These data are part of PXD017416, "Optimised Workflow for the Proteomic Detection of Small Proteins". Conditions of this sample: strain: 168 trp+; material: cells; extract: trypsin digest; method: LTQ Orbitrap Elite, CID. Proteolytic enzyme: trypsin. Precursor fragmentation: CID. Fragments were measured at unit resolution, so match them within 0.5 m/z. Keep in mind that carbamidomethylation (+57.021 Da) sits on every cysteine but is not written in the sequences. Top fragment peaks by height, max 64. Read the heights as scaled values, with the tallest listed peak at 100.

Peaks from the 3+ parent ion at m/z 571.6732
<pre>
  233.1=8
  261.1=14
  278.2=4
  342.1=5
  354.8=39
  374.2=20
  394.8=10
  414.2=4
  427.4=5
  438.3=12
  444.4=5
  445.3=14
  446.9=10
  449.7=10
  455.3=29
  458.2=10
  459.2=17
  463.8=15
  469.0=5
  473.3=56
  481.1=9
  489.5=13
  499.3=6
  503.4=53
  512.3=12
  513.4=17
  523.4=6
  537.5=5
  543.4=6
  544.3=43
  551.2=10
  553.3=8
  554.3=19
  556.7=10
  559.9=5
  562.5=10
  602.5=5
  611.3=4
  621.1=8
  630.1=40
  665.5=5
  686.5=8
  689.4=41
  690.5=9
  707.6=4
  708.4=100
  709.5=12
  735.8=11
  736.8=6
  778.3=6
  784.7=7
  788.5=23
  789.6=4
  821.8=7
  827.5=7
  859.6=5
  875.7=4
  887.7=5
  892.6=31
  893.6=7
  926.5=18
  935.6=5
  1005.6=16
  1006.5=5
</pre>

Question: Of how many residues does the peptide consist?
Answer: Residue count: 17.

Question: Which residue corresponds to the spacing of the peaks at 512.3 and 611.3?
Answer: The step is 99.0; valine (V) has residue mass 99.1 and matches it.

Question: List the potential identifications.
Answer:
1. VGNALPLINIPVGTVVH, confident

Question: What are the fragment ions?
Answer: 512.3 (y5), 611.3 (y6), 708.4 (y7), 354.8 (y7^2), 935.6 (y9), 686.5 (y13^2), 342.1 (b4), 665.5 (b7), 892.6 (b9), 446.9 (b9^2), 1005.6 (b10), 503.4 (b10^2), 459.2 (y9-18^2), 455.3 (y4 or b5), 630.1 (y12^2 or b13^2), 709.5 (y7 iso1), 893.6 (b9 iso1), 1006.5 (b10 iso1)

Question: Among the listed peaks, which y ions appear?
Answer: y5, y6, y7, y9 and y13.

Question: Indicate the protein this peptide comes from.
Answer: Large ribosomal subunit protein uL2 (rplB, P42919), residues 126 to 142.

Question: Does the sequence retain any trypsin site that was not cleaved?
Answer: No site was missed.

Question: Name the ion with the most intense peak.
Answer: m/z: 708.4 | Ion: y7 | Description: the last 7 residues (PVGTVVH), charge 1+